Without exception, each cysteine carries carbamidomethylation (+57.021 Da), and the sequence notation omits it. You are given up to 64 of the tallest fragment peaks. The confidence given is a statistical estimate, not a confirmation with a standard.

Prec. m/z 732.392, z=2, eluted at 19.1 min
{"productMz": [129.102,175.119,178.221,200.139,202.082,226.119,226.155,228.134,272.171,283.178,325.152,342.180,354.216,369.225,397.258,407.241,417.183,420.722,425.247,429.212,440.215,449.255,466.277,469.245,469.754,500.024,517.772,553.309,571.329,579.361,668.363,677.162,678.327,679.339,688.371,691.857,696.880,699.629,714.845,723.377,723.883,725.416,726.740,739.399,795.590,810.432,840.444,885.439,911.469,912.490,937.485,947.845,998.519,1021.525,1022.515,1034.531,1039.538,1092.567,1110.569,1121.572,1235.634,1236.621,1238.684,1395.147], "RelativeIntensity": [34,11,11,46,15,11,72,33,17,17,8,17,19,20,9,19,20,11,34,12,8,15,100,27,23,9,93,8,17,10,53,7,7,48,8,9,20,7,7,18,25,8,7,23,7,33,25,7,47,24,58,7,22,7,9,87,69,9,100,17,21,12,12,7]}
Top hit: AGPKAQTACLPPPR
Reliability: high, 99%
Modified residues: only the fixed ones
Chemical formula: C63H106N20O18S
Matched intensity: 55%
Bond coverage: 13 of 13
Marked peaks: 175.119 y1 | 200.139 int KA | 226.119 b3 | 226.155 int PK | 272.171 y2 | 283.178 int GPK | 354.216 b4 | 369.225 y3 | 397.258 a5 | 407.241 b5-H2O | 425.247 b5 | 449.255 y4-NH3 | 466.277 y4 | 553.309 b6 | 579.361 y5 | 668.363 y12^2 | 688.371 y13-NH3^2 | 696.880 y13^2 | 723.377 precursor-H2O^2 | 723.883 precursor-NH3^2 | 739.399 y6 | 810.432 y7 | 885.439 b9 | 911.469 y8 | 998.519 b10 | 1021.525 y9-H2O | 1022.515 y9-NH3 | 1039.538 y9 | 1092.567 y10-H2O | 1110.569 y10 | 1238.684 y11

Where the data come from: The sample: run type: standard. Acquired with HCD fragmentation. Source: synthetic peptides.